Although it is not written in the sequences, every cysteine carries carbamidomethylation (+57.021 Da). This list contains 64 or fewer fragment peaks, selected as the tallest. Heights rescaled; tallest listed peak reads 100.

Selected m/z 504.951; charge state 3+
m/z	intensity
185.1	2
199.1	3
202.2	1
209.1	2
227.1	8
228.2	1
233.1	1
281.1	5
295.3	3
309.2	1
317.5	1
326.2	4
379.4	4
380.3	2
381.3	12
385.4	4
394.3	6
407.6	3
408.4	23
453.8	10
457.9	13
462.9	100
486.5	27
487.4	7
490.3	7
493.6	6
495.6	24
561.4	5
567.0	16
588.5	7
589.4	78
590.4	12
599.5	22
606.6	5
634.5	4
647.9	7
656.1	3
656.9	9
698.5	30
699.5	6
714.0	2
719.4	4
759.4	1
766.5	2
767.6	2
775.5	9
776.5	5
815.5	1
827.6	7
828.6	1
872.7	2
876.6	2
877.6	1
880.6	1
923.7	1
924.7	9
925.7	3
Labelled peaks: 185.1 (y1 +R[Label:13C(6)15N(4)]), 385.4 (y3 +TV), 599.5 (y5 +TL), 698.5 (y6 +V), 827.6 (y7 +E), 924.7 (y8 +P), 462.9 (y8^2), 567.0 (y10^2 +AH), 381.3 (b3 +VR[Label:13C(6)15N(4)]D), 589.4 (b5 +AH), 295.3 (b5^2), 815.5 (b7 +PE), 408.4 (b7^2), 457.9 (b8^2 +V), 453.8 (y8-18^2), 561.4 (a5), 590.4 (b5 isotope), 699.5 (y6 isotope), 828.6 (y7 isotope), 925.7 (y8 isotope)
Potential peptides: {"VR[Label:13C(6)15N(4)]DAHPEVTLTVR[Label:13C(6)15N(4)]": "secure, 99%"}
PTMs: a heavy SILAC label on R2 and a heavy SILAC label on R13 | Monoisotopic mass: 1511.8323 Da | Intensity explained: 66% | Bond coverage: 7 of 12 | Source protein: Organic hydroperoxide resistance protein-like (SAV0828, Q99VH8) | Protein positions: 68-80

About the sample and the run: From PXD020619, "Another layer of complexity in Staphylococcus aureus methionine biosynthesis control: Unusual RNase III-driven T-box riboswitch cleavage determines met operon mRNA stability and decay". Material from Staphylococcus aureus subsp. aureus str. Newman was analysed. Sample details: strain: Newman; material: cells; medium: chemically defined medium without methionine; treatment: methionine addition after methionine deprivation; dose: 10 mM methionine. Enzyme used for proteolysis: trypsin. Fragment m/z values are accurate only to about 0.5.